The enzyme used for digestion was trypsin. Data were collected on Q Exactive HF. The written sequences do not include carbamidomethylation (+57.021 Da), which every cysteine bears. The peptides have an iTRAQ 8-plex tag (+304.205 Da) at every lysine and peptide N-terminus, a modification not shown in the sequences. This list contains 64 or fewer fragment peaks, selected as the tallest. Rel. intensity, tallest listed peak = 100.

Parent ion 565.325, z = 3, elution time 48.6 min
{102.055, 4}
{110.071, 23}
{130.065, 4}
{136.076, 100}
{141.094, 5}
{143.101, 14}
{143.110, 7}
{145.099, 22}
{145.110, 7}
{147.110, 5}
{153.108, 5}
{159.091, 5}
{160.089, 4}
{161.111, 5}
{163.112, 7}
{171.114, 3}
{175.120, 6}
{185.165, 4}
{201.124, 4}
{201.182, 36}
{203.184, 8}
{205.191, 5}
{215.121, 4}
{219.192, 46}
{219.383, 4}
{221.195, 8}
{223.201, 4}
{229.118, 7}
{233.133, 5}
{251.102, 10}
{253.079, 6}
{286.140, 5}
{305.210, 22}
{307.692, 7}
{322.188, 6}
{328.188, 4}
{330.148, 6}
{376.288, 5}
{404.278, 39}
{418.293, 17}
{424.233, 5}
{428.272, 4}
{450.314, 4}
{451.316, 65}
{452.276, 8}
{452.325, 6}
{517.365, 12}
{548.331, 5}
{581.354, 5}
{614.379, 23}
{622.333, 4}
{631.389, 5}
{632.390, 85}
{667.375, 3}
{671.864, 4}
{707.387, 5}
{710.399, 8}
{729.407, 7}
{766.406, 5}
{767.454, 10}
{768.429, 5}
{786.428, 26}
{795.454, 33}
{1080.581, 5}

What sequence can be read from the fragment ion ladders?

The precursor ion at m/z 565.325 carries charge 3+, so its neutral mass is 1692.953 Da.

y ladder from the C-terminus, baseline water + proton = 19.018:
y1 451.316: +432.298 = K(+304.21)
y2 614.379: +163.063 = Y
y3 729.407: +115.028 = D
y4 786.428: +57.021 = G
Interval from the last y ion to the full peptide (MH+): 907.53 = an open gap

Here is the b series, read from the N-terminus and starting from a proton (1.007):
b1 404.278: +403.271 = V with the terminal +304.21
b2 517.365: +113.087 = L/I
b3 632.390: +115.025 = D
b4 795.454: +163.064 = Y
b 1080.581: +285.127 = a gap that could be E + R
The gap from the last b ion to the whole peptide (MH+, less water) is 595.37, which corresponds to a gap that could be K(+304.21) + Y

Across the two ladders, b 795.454 to the complement of y 786.428: 113.09 = L/I

Matched peptide: VIDYLGDYK. Calculated mass: 1692.955 Da. Caveat: nothing in these steps tells L from I.

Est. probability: 99%
Matched peaks: 451.316 y1 | 614.379 y2 | 307.692 y2++ | 729.407 y3 | 786.428 y4 | 404.278 b1 | 517.365 b2 | 632.390 b3 | 795.454 b4 | 1080.581 b7 | 376.288 a1 | 767.454 a4 | 171.114 internal LG | 201.124 internal ID-CO | 229.118 internal ID | 286.140 internal LGD | 136.076 immonium Y | 305.210 whole tag